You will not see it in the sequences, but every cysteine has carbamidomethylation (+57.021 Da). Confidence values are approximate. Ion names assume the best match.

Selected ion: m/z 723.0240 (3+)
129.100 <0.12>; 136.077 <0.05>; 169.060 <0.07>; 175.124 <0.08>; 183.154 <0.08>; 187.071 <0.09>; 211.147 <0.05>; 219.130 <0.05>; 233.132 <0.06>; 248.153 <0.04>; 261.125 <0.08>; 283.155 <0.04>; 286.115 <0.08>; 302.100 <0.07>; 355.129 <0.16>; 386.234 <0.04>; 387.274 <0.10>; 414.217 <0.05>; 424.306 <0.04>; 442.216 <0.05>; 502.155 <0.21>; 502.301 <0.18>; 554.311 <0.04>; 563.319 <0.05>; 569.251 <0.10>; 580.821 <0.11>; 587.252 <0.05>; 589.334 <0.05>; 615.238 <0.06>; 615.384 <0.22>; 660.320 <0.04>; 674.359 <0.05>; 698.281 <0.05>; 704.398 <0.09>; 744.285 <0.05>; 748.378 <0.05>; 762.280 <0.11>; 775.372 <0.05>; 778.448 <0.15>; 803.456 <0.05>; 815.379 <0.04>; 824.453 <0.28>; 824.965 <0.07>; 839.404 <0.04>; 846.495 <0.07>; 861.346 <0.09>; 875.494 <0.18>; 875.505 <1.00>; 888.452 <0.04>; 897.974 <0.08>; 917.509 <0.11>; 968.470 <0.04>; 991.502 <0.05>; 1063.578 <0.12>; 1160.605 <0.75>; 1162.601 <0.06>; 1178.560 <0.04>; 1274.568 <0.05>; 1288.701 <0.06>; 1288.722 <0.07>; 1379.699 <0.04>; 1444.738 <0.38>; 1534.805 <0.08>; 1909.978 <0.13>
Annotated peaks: 136.08 is Y immonium, 169.06 is b2-H2O+, 187.07 is b2+, 233.13 is internal-M[+15.9949]L-CO, 261.13 is internal-M[+15.9949]L, 355.13 is b4-H2O+, 387.27 is y3+, 414.22 is internal-KPGM, 502.16 is b5-H2O+, 502.30 is y4+, 580.82 is y10++, 615.24 is b6-H2O+, 615.38 is y5+, 762.28 is b7-H2O+, 778.45 is y6+, 824.45 is y14++, 861.35 is b8-H2O+, 875.49 is y7+, 897.97 is y15++, 1063.58 is y9+, 1160.61 is y10+, 1274.57 is b12-H2O+, 1288.70 is y11+, 1534.81 is y13+, 1909.98 is y16+
Best match: EGADM[+15.9949]LM[+15.9949]VKPGMPYLDIVR
Confidence: almost certain
Chemical formula: C94H155N23O29S3; Monoisotopic mass: 2166.0523 Da; Error: -1.0 ppm; Matched intensity: 50%; Bond coverage: 13 of 18; From protein: Delta-aminolevulinic acid dehydratase (ALAD, P13716); Residues: 244-262; Residues the ladder does not order: E1-G2, M7-V8, G11-M12, I17-R19

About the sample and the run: The study covers Homo sapiens and Trypanosoma cruzi cruzi. Enzyme used for proteolysis: trypsin. Spectra were acquired on TripleTOF 6600.